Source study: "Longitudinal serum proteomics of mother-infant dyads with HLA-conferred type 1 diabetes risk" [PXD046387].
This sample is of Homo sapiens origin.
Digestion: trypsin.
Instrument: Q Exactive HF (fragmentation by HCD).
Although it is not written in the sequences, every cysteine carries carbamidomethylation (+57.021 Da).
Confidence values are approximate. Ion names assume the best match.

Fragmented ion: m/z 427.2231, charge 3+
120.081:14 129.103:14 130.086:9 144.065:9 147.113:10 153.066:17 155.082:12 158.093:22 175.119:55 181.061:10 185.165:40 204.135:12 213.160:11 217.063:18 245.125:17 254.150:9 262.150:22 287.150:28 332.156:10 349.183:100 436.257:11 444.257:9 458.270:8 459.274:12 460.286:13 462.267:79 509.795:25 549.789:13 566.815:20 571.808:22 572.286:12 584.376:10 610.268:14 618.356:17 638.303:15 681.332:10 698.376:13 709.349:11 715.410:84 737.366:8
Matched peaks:
y1 175.12
y2 262.15
y3 349.18
y4 462.27
y6 618.36
y7 715.41
y8^2 436.26
y9^2 509.80
y10^2 566.82
y1-NH3 158.09
y2-NH3 245.13
y3-NH3 332.16
y4-H2O 444.26
int(PG) 155.08
int(VL-CO) 185.17
int(VL) 213.16
int(PGV) 254.15
immonium F 120.08
Potential peptides:
  M[Oxidation]NFRPGVLSSR (99%)
Modifications: oxidation on M1
Theoretical neutral mass: 1278.6503 Da
Error: -2.2 ppm
Cleavages seen: 9 of 10
Protein: Inter-alpha-trypsin inhibitor heavy chain H4 (ITIH4, Q14624)
Location: 658-668
Organism: Homo sapiens
Measured neutral mass: 1278.647 Da
Residues whose order the peaks leave open: G6-V7